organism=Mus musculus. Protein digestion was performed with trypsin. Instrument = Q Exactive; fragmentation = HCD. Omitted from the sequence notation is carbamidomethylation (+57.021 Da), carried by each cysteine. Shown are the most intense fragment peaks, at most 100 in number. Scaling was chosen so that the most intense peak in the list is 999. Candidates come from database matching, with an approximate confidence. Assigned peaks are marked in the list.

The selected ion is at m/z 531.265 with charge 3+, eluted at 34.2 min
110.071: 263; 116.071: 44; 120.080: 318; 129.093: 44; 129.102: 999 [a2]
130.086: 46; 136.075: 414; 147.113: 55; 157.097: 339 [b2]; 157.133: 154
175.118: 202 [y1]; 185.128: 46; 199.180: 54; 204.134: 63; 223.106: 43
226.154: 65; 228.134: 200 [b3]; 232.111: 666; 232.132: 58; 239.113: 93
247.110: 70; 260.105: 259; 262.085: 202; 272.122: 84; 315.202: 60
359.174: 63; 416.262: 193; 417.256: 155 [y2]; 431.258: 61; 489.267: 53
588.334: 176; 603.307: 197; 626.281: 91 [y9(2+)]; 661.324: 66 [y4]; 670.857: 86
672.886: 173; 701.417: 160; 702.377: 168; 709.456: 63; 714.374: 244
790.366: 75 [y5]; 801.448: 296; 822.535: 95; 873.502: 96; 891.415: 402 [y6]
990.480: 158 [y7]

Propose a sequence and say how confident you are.
GVAINM(ox)VTEEDK(gg)R - 0.99

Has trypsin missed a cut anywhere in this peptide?
There are none.